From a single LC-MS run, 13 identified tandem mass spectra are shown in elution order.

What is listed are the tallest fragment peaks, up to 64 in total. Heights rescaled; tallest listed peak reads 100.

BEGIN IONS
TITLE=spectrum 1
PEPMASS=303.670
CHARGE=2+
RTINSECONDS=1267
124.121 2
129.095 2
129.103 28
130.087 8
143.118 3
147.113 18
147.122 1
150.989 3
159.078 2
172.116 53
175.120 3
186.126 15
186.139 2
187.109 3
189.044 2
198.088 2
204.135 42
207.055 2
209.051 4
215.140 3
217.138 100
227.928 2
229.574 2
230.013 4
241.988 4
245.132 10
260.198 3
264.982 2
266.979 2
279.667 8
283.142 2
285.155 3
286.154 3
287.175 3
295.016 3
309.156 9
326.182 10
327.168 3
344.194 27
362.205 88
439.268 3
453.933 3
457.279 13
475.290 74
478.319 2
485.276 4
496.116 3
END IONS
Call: MLGTGK
ID confidence: highly likely
Molecular formula: C25H47N7O8S | Bonds covered: 4 of 5 | Measured neutral mass: 605.325 Da
Peak annotations: y1-H2O (129.103), y1-NH3 (130.087), y1 (147.113), int(GT) (159.078), y2-H2O (186.126), y2-NH3 (187.109), y2 (204.135), a2 (217.138), b2 (245.132), y3-H2O (287.175), y4-H2O (344.194), y4 (362.205), y5-H2O (457.279), y5 (475.290)

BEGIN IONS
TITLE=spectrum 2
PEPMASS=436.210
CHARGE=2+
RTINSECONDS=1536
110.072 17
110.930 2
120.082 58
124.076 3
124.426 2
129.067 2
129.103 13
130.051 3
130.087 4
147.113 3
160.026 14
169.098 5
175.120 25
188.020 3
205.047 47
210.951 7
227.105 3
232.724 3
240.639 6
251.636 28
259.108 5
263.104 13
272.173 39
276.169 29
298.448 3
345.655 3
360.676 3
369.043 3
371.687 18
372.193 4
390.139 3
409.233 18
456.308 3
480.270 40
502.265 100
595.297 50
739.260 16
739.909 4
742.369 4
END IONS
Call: (ac)-SFDAHPR
ID confidence: almost certain
Molecular formula: C38H54N12O12 | Bonds covered: 6 of 6 | Measured neutral mass: 870.405 Da
Peak annotations: Imm-H (110.072), Imm-F (120.082), b1 (130.051), y1 (175.120), y4²⁺ (240.639), b2-H2O (259.108), int(FD) (263.104), y2 (272.173), y6²⁺ (371.687), y3 (409.233), y4 (480.270), y5 (595.297), y6 (742.369)

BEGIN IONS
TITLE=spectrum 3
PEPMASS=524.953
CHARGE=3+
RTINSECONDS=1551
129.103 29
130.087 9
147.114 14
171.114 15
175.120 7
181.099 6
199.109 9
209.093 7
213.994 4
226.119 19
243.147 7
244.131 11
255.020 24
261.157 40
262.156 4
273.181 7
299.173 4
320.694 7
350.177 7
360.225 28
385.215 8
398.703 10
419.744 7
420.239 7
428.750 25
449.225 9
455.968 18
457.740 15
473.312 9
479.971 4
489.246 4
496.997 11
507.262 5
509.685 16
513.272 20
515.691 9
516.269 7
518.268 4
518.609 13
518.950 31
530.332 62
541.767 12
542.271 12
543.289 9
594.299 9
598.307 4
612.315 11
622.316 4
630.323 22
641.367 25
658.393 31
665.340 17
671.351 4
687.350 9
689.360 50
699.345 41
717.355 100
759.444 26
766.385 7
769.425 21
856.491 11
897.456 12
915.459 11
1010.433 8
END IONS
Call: LDRTGSSPTQGIVNK
ID confidence: almost certain
Molecular formula: C65H113N21O24 | Bonds covered: 10 of 14 | Measured neutral mass: 1571.837 Da
Peak annotations: y1-H2O (129.103), y1-NH3 (130.087), y1 (147.114), int(GI) (171.114), int(PT-H2O) (181.099), int(PT) (199.109), y2-H2O (243.147), y2-NH3 (244.131), y2 (261.157), int(QGI) (299.173), b7-H2O²⁺ (350.177), y3 (360.225), b8-H2O²⁺ (398.703), y8-H2O²⁺ (419.744), y8-NH3²⁺ (420.239), y8²⁺ (428.750), b9-H2O²⁺ (449.225), y4 (473.312), precursor-H2O³⁺ (518.950), y5 (530.332), b11-H2O²⁺ (541.767), b11-H2O²⁺ 13C (542.271), b5 (543.289), b12-H2O²⁺ (598.307), b6-H2O (612.315), b6 (630.323), y6-NH3 (641.367), y6 (658.393), a7 (689.360), b7-H2O (699.345), b7 (717.355), y7 (759.444), y8 (856.491), b9 (915.459)

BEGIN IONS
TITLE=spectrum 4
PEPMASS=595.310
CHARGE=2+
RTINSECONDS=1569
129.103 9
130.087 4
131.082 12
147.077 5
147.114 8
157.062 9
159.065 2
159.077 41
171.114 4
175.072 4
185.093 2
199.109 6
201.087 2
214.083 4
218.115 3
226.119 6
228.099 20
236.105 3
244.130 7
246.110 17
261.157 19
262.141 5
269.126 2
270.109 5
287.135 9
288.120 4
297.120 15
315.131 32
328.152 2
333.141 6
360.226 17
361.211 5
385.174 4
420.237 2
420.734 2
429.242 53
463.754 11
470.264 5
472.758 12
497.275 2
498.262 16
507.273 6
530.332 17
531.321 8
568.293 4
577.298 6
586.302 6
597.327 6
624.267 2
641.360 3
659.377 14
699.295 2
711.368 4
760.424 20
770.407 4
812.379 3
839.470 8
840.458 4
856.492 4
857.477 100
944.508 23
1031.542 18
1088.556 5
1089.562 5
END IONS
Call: TGSSPTQ(deam)GIVNK
ID confidence: almost certain
Molecular formula: C49H84N14O20 | Bonds covered: 10 of 11 | Measured neutral mass: 1188.605 Da
Peak annotations: y1-H2O (129.103), y1-NH3 (130.087), a2 (131.082), int(SS-CO) (147.077), y1 (147.114), int(SS-H2O) (157.062), b2 (159.077), int(GI) (171.114), int(SS) (175.072), int(SP) (185.093), int(PT) (199.109), a3 (218.115), b3-H2O (228.099), y2-NH3 (244.130), b3 (246.110), y2 (261.157), int(TQ(deam)G-H2O) (270.109), int(TQ(deam)G) (288.120), b4-H2O (315.131), int(PTQ(deam)) (328.152), b4 (333.141), y3 (360.226), int(PTQ(deam)G) (385.174), y8-H2O²⁺ (420.237), y8²⁺ (429.242), y9-H2O²⁺ (463.754), y9²⁺ (472.758), int(PTQ(deam)GI) (498.262), y10-H2O²⁺ (507.273), y5 (530.332), precursor-H2O²⁺ (586.302), int(PTQ(deam)GIV) (597.327), y6 (659.377), b8-H2O (699.295), y7 (760.424), b9-H2O (812.379), y8-H2O (839.470), y8-NH3 (840.458), y8 (857.477), y9 (944.508), y10 (1031.542), y11 (1088.556), y11 13C (1089.562)

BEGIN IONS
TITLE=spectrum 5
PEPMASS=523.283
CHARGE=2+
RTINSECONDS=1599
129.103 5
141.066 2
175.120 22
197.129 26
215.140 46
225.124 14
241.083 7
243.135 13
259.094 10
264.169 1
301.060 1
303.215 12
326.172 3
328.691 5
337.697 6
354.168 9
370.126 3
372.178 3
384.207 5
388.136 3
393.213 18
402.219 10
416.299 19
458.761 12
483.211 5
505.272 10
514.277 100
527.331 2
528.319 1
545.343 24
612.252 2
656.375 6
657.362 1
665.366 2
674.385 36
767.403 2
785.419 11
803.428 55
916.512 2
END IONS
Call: ELEEELKR
ID confidence: highly likely
Competing matches: ELEEELRK, less likely
Different peptides fit this precursor.
Molecular formula: C44H76N12O17 | Bonds covered: 7 of 7 | Measured neutral mass: 1044.551 Da
Peak annotations for the first candidate: y1 (175.120), a2 (215.140), b2-H2O (225.124), int(EE-H2O) (241.083), b2 (243.135), int(EE) (259.094), y4-H2O²⁺ (264.169), y2 (303.215), y5-H2O²⁺ (328.691), y5²⁺ (337.697), b3-H2O (354.168), int(EEE-H2O) (370.126), b3 (372.178), int(EEE) (388.136), y6-H2O²⁺ (393.213), y6²⁺ (402.219), y3 (416.299), y7²⁺ (458.761), b4-H2O (483.211), precursor-H2O²⁺ (514.277), y4-H2O (527.331), y4-NH3 (528.319), y4 (545.343), b5-H2O (612.252), y5-H2O (656.375), y5-NH3 (657.362), y5 (674.385), y6-H2O (785.419), y6 (803.428), y7 (916.512)

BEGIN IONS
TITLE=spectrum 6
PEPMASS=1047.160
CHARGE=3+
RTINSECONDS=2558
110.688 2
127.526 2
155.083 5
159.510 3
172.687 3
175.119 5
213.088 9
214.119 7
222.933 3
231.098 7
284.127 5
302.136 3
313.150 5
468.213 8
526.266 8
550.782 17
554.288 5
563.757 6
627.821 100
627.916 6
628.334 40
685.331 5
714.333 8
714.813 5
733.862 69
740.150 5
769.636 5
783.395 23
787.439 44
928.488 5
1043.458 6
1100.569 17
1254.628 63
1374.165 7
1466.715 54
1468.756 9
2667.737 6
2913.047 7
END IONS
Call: VNPSQSTEEATEATEVPDPGPSEPETATLR
ID confidence: highly likely
Molecular formula: C130H207N35O55 | Bonds covered: 11 of 29 | Measured neutral mass: 3138.458 Da
Peak annotations: int(PG) (155.083), y1 (175.119), int(PD) (213.088), b2 (214.119), int(TE) (231.098), int(EAT-H2O) (284.127), int(EAT) (302.136), int(PSQ) (313.150), int(PGPSE) (468.213), b5 (526.266), y10²⁺ (550.782), y12²⁺ (627.821), y13²⁺ (685.331), b7 (714.333), y14²⁺ (733.862), y15²⁺ (783.395), y7 (787.439), b10 (1043.458), y10 (1100.569), y12 (1254.628), y14 (1466.715)

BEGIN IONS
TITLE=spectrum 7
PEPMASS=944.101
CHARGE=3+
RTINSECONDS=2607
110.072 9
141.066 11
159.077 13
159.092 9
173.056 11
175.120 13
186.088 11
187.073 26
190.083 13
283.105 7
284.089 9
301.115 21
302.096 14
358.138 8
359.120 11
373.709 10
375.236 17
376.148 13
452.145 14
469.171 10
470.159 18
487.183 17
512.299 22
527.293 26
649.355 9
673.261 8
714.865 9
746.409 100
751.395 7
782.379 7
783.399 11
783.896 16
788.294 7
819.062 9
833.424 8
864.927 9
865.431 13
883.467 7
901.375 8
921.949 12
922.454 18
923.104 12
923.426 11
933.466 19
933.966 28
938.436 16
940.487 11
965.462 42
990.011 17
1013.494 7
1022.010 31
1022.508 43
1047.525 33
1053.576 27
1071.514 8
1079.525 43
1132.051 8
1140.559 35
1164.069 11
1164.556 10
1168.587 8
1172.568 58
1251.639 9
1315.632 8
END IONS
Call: GEDGQWDLSNYHLM(ox)DLGHPHHSIR
ID confidence: almost certain
Molecular formula: C122H176N38O39S | Bonds covered: 21 of 23 | Measured neutral mass: 2829.281 Da
Peak annotations: Imm-H (110.072), a2 (159.077), Imm-W (159.092), int(DG) (173.056), y1 (175.120), int(GQ) (186.088), b2 (187.073), b3-H2O (284.089), int(DGQ) (301.115), b3 (302.096), b4 (359.120), y6²⁺ (373.709), y3 (375.236), b5-H2O (469.171), b5-NH3 (470.159), b5 (487.183), y4 (512.299), y9²⁺ (527.293), y5 (649.355), b6 (673.261), y12²⁺ (714.865), y6 (746.409), y13-CH4SO²⁺ (751.395), y13²⁺ (783.399), y13²⁺ 13C (783.896), b7 (788.294), y14²⁺ (864.927), y14²⁺ 13C (865.431), y7 (883.467), b8 (901.375), y15²⁺ (921.949), y15²⁺ 13C (922.454), y16-CH4SO²⁺ (933.466), y16-CH4SO²⁺ 13C (933.966), precursor-NH3³⁺ (938.436), y8 (940.487), y16²⁺ (965.462), y17-CH4SO²⁺ (990.011), y17-NH3²⁺ (1013.494), y17²⁺ (1022.010), y17²⁺ 13C (1022.508), y18-CH4SO²⁺ (1047.525), y9 (1053.576), y18²⁺ (1079.525), y19-CH4SO²⁺ (1140.559), y10 (1168.587), y19²⁺ (1172.568), y11-CH4SO (1251.639), y11 (1315.632)

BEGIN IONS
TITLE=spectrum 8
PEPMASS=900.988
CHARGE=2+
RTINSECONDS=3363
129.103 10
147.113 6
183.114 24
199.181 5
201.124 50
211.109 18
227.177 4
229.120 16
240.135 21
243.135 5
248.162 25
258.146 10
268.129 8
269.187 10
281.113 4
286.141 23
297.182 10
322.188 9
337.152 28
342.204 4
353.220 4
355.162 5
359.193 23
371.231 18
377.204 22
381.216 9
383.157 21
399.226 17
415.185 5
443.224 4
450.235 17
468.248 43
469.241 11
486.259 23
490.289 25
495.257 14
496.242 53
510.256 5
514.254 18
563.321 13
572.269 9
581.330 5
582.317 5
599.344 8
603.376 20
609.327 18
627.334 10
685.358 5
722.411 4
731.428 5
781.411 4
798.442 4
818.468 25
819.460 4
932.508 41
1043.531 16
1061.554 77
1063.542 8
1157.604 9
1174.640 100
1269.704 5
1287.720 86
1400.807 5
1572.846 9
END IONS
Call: EVGN(deam)LLLENSQLLETK
ID confidence: almost certain
Molecular formula: C78H133N19O29 | Bonds covered: 14 of 15 | Measured neutral mass: 1799.961 Da
Peak annotations: y1-H2O (129.103), y1 (147.113), int(LL-CO) (199.181), a2 (201.124), b2-H2O (211.109), int(LL) (227.177), b2 (229.120), int(LE) (243.135), y2 (248.162), a3 (258.146), b3-H2O (268.129), b3 (286.141), int(N(deam)LL) (342.204), y3-H2O (359.193), y3 (377.204), b4-H2O (383.157), int(GN(deam)LL) (399.226), int(NSQL) (443.224), a5 (486.259), y4 (490.289), b5-H2O (496.242), b5 (514.254), a6 (599.344), y5 (603.376), b6-H2O (609.327), b6 (627.334), b7-H2O (722.411), y6 (731.428), y7 (818.468), y8 (932.508), y9 (1061.554), y10-NH3 (1157.604), y10 (1174.640), y11-H2O (1269.704), y11 (1287.720), y12 (1400.807), y14 (1572.846)

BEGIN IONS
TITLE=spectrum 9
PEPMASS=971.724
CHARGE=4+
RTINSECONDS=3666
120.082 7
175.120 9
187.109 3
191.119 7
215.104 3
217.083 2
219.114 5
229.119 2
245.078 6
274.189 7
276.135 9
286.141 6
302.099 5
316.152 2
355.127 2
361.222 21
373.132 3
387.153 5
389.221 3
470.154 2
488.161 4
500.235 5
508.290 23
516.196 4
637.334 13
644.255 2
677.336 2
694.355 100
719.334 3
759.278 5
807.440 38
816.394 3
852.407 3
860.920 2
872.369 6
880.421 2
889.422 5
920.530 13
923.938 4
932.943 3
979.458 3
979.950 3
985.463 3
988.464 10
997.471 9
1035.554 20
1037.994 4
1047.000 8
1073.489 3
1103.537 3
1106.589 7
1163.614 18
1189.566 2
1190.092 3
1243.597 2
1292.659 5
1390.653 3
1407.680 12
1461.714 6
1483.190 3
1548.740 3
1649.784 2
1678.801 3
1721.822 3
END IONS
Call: AFGINTDSLYHELSTAGSEVIGDVDEGADLLGEFSVR
ID confidence: almost certain
Molecular formula: C169H259N43O62 | Bonds covered: 27 of 36 | Measured neutral mass: 3882.867 Da
Peak annotations: Imm-F (120.082), y1 (175.120), int(SV) (187.109), a2 (191.119), int(DV) (215.104), int(TD) (217.083), b2 (219.114), int(EV) (229.119), int(DE) (245.078), y2 (274.189), b3 (276.135), int(IGD) (286.141), int(DEG) (302.099), int(DSL) (316.152), y3 (361.222), int(GDVD) (387.153), b4 (389.221), y4 (508.290), y5 (637.334), y6-NH3 (677.336), y6 (694.355), b7 (719.334), y7 (807.440), b15-H2O²⁺ (816.394), b16-NH3²⁺ (852.407), b16²⁺ (860.920), b17-H2O²⁺ (880.421), b17²⁺ (889.422), y8 (920.530), b18-H2O²⁺ (923.938), b18²⁺ (932.943), b19-H2O²⁺ (988.464), b19²⁺ (997.471), y9 (1035.554), b20-H2O²⁺ (1037.994), b20²⁺ (1047.000), b21²⁺ (1103.537), y10 (1106.589), y11 (1163.614), b23²⁺ (1189.566), y12 (1292.659), y13-NH3 (1390.653), y13 (1407.680), b13 (1461.714), b14 (1548.740), b15 (1649.784), y16 (1678.801)

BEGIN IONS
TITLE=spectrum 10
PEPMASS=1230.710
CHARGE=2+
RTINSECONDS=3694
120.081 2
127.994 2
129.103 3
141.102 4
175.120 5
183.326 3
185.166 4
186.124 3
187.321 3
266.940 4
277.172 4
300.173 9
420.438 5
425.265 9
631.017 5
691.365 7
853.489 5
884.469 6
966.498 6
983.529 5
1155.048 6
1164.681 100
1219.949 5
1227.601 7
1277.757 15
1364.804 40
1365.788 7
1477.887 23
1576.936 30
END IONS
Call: LWVGTGNGVVISIPLTETVVLHR
ID confidence: highly likely
Molecular formula: C113H186N30O31 | Bonds covered: 9 of 22 | Measured neutral mass: 2459.405 Da
Peak annotations: y1 (175.120), b2 (300.173), y3 (425.265), y7 (853.489), b9 (884.469), b10-NH3 (966.498), b10 (983.529), y10 (1164.681), y11 (1277.757), y12 (1364.804), y13 (1477.887), y14 (1576.936)

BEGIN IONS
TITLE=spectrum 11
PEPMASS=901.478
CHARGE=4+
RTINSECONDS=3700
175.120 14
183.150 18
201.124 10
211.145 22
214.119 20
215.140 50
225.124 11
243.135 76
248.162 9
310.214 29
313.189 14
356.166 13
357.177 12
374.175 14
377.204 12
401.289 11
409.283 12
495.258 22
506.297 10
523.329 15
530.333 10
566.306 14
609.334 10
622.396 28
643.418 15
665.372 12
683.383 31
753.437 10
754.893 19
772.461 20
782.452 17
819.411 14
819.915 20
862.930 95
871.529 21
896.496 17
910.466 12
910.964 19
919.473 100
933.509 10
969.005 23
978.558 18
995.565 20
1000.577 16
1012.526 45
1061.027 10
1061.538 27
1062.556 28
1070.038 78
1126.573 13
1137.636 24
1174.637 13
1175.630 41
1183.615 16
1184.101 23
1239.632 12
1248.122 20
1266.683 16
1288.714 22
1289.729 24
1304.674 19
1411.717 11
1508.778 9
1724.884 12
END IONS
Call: ELMPLVVNVLENLDSVLSENQEHEVELELLR
ID confidence: almost certain
Molecular formula: C157H260N40O54S | Bonds covered: 24 of 30 | Measured neutral mass: 3601.883 Da
Peak annotations: y1 (175.120), int(PL-CO) (183.150), int(LS) (201.124), int(PL) (211.145), int(VN) (214.119), a2 (215.140), b2-H2O (225.124), b2 (243.135), int(PLV) (310.214), int(VVN) (313.189), b3-H2O (356.166), int(LEN) (357.177), b3 (374.175), y3 (401.289), int(PLVV) (409.283), int(PLVVN) (523.329), y4 (530.333), b5-H2O (566.306), int(PLVVNV) (622.396), y5 (643.418), b6-H2O (665.372), b6 (683.383), y12²⁺ (754.893), y6 (772.461), b7 (782.452), y13²⁺ (819.411), y13²⁺ 13C (819.915), y14²⁺ (862.930), y7 (871.529), b8 (896.496), y15-H2O²⁺ (910.466), y15-NH3²⁺ (910.964), y15²⁺ (919.473), y16²⁺ (969.005), b9 (995.565), y8 (1000.577), y17²⁺ (1012.526), y18-H2O²⁺ (1061.027), y18²⁺ (1070.038), y19²⁺ (1126.573), y9 (1137.636), y21²⁺ (1248.122), y10 (1266.683), y22²⁺ (1304.674), y12 (1508.778)

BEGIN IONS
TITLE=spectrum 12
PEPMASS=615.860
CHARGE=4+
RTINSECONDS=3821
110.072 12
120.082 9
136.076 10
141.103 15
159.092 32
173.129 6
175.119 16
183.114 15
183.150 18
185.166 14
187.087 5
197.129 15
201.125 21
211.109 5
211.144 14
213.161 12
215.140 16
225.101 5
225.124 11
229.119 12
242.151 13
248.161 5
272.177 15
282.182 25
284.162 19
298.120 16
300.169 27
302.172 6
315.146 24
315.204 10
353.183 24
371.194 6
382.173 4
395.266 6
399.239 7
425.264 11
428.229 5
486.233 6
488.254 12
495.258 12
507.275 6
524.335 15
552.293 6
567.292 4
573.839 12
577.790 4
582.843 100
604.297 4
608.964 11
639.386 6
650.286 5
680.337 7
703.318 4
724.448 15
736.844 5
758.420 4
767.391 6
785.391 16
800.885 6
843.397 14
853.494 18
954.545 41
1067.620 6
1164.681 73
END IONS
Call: LWVGTGNGVVISIPLTETVVLHR
ID confidence: almost certain
Molecular formula: C113H186N30O31 | Bonds covered: 12 of 22 | Measured neutral mass: 2459.411 Da
Peak annotations: Imm-H (110.072), Imm-W (159.092), int(IS-CO) (173.129), y1 (175.119), int(IS-H2O) (183.114), int(IP-CO) (183.150), int(VI-CO) (185.166), int(LT-H2O) (197.129), int(IS) (201.125), int(IP) (211.144), int(VI) (213.161), int(LT) (215.140), y6³⁺ (242.151), a2 (272.177), b2 (300.169), b3 (399.239), y3 (425.264), y4 (524.335), y10-H2O²⁺ (573.839), y10²⁺ (582.843), y11²⁺ (639.386), y6 (724.448), b8-H2O (767.391), b8 (785.391), y7 (853.494), y8 (954.545), y9 (1067.620), y10 (1164.681)

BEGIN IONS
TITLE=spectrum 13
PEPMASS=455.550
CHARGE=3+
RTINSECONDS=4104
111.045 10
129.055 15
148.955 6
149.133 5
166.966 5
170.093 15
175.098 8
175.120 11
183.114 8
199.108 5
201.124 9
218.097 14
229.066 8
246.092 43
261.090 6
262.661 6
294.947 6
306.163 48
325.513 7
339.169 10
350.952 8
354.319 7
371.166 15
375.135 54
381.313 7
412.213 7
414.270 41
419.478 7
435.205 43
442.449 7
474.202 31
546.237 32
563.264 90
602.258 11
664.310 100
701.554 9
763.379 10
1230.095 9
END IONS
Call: NMEVQVTQEMR
ID confidence: almost certain
Molecular formula: C54H93N17O20S2 | Bonds covered: 9 of 10 | Measured neutral mass: 1363.628 Da
Peak annotations: y1 (175.120), int(VT-H2O) (183.114), int(VT) (201.124), a2 (218.097), b2-NH3 (229.066), b2 (246.092), int(ME) (261.090), y2 (306.163), b3 (375.135), y3 (435.205), b4 (474.202), y4-NH3 (546.237), y4 (563.264), b5 (602.258), y5 (664.310), y6 (763.379)

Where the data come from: The sample is from Homo sapiens. The digestion used trypsin. Fragmentation was carried out by HCD.